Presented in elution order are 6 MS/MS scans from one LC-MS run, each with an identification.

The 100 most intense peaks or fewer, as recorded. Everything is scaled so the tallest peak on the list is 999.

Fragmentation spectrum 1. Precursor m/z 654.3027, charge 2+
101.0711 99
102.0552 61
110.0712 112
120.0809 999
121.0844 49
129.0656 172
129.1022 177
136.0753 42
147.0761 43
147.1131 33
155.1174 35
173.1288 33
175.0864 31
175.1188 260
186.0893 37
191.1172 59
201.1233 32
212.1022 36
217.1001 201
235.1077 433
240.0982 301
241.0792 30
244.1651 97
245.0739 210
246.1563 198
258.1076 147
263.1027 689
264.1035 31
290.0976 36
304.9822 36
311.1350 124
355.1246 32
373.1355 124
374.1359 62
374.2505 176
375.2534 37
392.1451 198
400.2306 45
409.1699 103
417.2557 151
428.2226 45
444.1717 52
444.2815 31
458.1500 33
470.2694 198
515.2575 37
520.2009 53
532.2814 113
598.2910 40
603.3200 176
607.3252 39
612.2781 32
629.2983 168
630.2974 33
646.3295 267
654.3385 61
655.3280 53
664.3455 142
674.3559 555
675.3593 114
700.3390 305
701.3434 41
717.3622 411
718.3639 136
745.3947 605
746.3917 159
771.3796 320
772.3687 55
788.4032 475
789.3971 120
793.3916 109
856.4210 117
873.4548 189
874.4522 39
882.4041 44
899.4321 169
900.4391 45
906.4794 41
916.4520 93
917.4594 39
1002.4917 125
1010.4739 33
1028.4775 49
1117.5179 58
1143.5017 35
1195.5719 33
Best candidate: FDEQAANDK[Carbamyl]AR - strong, 90%
Mass error: +0.5 ppm
Interpreted peaks: 120.08 is imm. F; 263.10 is b2; 788.40 is y7; 235.11 is a2; 717.36 is y6; 771.38 is y7-NH3; 700.34 is y6-NH3; 240.10 is int(EQ-H2O); 646.33 is y5; 175.12 is y1; 392.15 is b3; 246.16 is y2; 899.43 is y8-NH3; 629.30 is y5-NH3; 417.26 is y3; 258.11 is int(EQ); 718.36 is y6 isotope; 373.14 is int(DEQ); 532.28 is y4; 101.07 is imm. Q; 916.45 is y8; 374.14 is int(DEQ) isotope; 102.06 is imm. E; 520.20 is b4; 444.17 is int(DEQA); 121.08 is imm. F isotope; 1028.48 is y9-NH3; 900.44 is y8-NH3 isotope; 400.23 is y3-NH3; 701.34 is y6-NH3 isotope; 917.46 is y8 isotope; 515.26 is y4-NH3; 186.09 is int(AN); 1143.50 is y10-NH3; 630.30 is y5-NH3 isotope; 355.12 is int(DEQ-H2O); 264.10 is b2 isotope

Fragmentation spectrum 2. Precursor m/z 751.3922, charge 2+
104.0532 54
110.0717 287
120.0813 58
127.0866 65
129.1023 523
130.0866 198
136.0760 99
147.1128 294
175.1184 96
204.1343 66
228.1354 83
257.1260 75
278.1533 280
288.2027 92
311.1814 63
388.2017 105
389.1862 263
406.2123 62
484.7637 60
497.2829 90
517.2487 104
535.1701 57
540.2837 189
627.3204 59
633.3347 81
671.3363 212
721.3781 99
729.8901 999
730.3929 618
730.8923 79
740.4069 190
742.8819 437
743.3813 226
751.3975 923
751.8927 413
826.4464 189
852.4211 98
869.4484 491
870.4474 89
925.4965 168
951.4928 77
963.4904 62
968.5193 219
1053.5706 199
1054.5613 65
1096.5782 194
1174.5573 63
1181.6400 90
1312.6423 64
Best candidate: RK[Carbamyl]PDSIEVQQMK - strong, 85%
Mass error: -1.3 ppm
From protein: FERM domain-containing protein (DPMN_055454, A0A9D4CQT9)
Interpreted peaks: 751.40 is prec++; 129.10 is y1-H2O; 869.45 is b7; 742.88 is prec-NH3++; 751.89 is prec++ isotope; 147.11 is y1; 278.15 is y2; 389.19 is y3-NH3; 743.38 is prec-NH3++ isotope; 968.52 is b8; 130.09 is y1-NH3; 1096.58 is b9; 740.41 is b6; 540.28 is b4; 388.20 is y3-H2O; 517.25 is y4-NH3; 852.42 is b7-NH3; 870.45 is b7 isotope; 228.14 is int(VQ); 633.33 is y5; 951.49 is b8-NH3; 257.13 is int(QQ); 311.18 is b2-NH3; 406.21 is y3; 484.76 is b8++; 627.32 is b5; 104.05 is imm. M

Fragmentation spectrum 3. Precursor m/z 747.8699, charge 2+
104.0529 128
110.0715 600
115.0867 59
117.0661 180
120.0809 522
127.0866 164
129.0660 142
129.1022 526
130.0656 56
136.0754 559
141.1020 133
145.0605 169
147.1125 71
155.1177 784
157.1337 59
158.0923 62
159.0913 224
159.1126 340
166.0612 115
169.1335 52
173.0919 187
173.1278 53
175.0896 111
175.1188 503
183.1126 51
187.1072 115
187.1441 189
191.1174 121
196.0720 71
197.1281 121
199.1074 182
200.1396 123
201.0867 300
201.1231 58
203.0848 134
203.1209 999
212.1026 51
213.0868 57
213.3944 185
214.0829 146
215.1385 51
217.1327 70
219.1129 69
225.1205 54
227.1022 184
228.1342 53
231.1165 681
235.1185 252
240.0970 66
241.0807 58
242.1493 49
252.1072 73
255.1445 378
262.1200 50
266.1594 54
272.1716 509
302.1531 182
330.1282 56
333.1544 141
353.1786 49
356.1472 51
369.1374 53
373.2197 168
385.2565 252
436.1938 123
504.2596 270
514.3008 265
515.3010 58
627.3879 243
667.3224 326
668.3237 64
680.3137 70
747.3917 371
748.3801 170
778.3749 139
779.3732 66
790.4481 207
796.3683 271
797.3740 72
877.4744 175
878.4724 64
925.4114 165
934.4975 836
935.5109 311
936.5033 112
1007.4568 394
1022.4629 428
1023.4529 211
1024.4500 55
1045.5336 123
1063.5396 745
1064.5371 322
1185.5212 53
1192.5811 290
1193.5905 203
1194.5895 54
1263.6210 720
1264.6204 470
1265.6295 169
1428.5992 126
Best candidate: VMAEEGSYIELPR via the M+1 peak - very strong, 99%
Interpreted peaks: 203.12 is a2; 934.50 is y8; 1063.54 is y9; 1263.62 is y11; 231.12 is b2; 136.08 is imm. Y; 272.17 is y2; 175.12 is y1; 1264.62 is y11 isotope; 255.14 is y2-NH3; 1064.54 is y9 isotope; 201.09 is int(AE); 1192.58 is y10; 514.30 is y4; 385.26 is y3; 627.39 is y5; 790.45 is y6; 1193.59 is y10 isotope; 173.09 is int(AE-CO); 302.15 is b3; 117.07 is int(GS-CO); 877.47 is y7; 145.06 is int(GS); 1265.63 is y11 2nd isotope; 203.08 is int(MA); 104.05 is imm. M; 1045.53 is y9-H2O; 175.09 is int(MA-CO); 878.47 is y7 isotope; 158.09 is y1-NH3; 515.30 is y4 isotope; 330.13 is int(AEE); 1194.59 is y10 2nd isotope

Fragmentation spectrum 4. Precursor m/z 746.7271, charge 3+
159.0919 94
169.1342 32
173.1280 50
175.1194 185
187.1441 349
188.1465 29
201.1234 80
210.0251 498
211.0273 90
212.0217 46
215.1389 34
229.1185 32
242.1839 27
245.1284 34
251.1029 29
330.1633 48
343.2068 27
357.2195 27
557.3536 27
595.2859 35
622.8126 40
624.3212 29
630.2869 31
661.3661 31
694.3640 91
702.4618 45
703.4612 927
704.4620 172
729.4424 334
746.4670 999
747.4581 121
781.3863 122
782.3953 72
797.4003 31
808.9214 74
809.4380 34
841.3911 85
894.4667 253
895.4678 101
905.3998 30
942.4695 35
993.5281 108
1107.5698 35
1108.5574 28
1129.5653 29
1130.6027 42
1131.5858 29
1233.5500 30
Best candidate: TIDYKPFIEHVLSVFGSER via the M+1 peak - very strong, 99%
Interpreted peaks: 187.14 is a2; 894.47 is y8; 175.12 is y1; 781.39 is y7; 993.53 is y9; 895.47 is y8 isotope; 694.36 is y6; 808.92 is y14++; 782.40 is y7 isotope; 330.16 is b3; 1130.60 is y10; 622.81 is b10++; 595.29 is y5; 1107.57 is b9; 215.14 is b2; 188.15 is a2 isotope

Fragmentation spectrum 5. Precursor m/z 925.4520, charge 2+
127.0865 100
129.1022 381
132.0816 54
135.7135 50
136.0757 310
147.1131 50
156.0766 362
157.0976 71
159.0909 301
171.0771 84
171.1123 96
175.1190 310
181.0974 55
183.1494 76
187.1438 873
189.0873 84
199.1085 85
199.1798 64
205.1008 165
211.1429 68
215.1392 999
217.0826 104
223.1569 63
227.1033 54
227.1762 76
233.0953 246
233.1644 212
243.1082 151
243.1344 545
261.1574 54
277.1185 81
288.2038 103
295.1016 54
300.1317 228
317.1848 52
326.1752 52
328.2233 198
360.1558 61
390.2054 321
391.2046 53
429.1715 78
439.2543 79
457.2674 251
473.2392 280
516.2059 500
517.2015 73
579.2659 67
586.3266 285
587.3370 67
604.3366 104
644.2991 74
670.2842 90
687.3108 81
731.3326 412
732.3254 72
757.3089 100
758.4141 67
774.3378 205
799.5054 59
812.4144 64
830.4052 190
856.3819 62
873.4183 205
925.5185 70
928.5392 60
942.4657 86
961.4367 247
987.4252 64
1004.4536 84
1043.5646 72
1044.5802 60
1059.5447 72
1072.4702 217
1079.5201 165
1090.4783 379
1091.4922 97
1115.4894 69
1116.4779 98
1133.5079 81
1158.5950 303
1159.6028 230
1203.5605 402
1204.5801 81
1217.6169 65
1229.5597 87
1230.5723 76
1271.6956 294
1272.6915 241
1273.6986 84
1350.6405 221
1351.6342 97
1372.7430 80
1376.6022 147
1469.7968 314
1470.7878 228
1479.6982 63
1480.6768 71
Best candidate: TIIEFIEMVSK[Carbamyl]SEGSH - strong, 85%
Mass error: -1.8 ppm
From protein: Cytosol aminopeptidase (DPMN_167154, A0A9D4IYI9)
Interpreted peaks: 215.14 is b2; 187.14 is a2; 516.21 is y5; 156.08 is y1; 390.21 is int(IEF); 586.33 is b5-H2O; 457.27 is b4; 300.13 is y3; 873.42 is y8; 774.34 is y7; 328.22 is b3; 243.11 is y2; 1376.60 is y12-NH3; 604.34 is b5; 757.31 is y7-NH3; 1116.48 is y10-NH3; 670.28 is y6-NH3; 1229.56 is y11-NH3; 1004.45 is y9; 687.31 is y6; 1133.51 is y10; 439.25 is b4-H2O; 429.17 is y4; 1230.57 is y11-NH3 isotope; 1115.49 is y10-H2O; 987.43 is y9-NH3; 856.38 is y8-NH3

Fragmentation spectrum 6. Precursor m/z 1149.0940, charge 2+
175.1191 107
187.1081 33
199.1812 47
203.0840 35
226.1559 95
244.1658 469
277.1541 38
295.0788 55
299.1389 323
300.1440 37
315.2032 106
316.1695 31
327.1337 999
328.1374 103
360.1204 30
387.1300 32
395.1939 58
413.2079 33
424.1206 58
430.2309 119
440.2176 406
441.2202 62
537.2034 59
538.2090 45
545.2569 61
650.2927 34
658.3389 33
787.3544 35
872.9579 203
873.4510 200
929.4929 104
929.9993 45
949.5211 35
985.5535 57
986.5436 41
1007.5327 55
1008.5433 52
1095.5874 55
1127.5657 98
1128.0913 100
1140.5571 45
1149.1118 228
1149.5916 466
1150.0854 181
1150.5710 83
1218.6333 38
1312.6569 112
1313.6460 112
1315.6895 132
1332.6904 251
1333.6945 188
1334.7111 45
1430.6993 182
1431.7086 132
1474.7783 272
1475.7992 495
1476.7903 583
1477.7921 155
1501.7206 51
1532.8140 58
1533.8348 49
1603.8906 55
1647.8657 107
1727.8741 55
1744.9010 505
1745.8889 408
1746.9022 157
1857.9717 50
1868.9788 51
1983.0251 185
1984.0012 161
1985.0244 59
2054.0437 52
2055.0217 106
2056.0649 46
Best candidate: YYILPDSLPLDTLLIDDAPK with a sodium ion in place of a proton (+21.982 Da); the site is not settled - strong, 90%
From protein: Small nuclear ribonucleoprotein Sm D1 (DPMN_171208, A0A9D4DXN8)
Interpreted peaks: 327.13 is b2; 1744.90 is y16; 244.17 is y2; 440.22 is b3; 299.14 is a2; 1332.69 is y12; 872.96 is y16++; 1333.69 is y12 isotope; 1983.03 is b17; 1315.69 is y12-NH3; 430.23 is y4; 1312.66 is b11; 1647.87 is y15; 315.20 is y3; 929.49 is y17++; 328.14 is b2 isotope; 226.16 is y2-H2O; 441.22 is b3 isotope; 545.26 is y5; 1532.81 is y14; 985.55 is y9; 1727.87 is y16-NH3; 2054.04 is b18; 1857.97 is y17; 930.00 is y17++ isotope; 1218.63 is y11-NH3; 277.15 is int(YI); 300.14 is a2 isotope; 413.21 is y4-NH3; 658.34 is y6

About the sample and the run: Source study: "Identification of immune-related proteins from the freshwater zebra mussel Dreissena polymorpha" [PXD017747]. Organism of origin: Dreissena polymorpha. Proteins were digested with trypsin. MS/MS acquired on Q Exactive HF.